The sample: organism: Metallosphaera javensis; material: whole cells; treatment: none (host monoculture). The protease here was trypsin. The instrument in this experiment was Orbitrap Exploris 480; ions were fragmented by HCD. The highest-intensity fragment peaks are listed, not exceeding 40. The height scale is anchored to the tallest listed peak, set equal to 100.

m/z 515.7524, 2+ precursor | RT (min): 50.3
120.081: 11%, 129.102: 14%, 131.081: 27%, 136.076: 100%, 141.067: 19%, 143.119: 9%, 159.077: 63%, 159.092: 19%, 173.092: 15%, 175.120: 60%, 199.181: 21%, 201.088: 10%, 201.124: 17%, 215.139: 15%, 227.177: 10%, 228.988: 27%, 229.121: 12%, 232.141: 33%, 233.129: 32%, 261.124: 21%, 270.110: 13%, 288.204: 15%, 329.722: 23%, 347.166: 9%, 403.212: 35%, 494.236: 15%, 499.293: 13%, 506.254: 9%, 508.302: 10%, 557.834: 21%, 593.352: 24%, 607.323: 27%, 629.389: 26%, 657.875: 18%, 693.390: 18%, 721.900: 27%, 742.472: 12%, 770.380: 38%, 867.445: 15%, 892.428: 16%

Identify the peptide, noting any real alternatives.
1. YPYLFDGR | very high, 99%

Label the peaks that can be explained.
136.076 (immonium Y), 175.120 (y1), 770.380 (y6), 232.141 (y2), 233.129 (a2), 607.323 (y5), 261.124 (b2), 494.236 (y4), 867.445 (y7), 120.081 (immonium F), 347.166 (y3)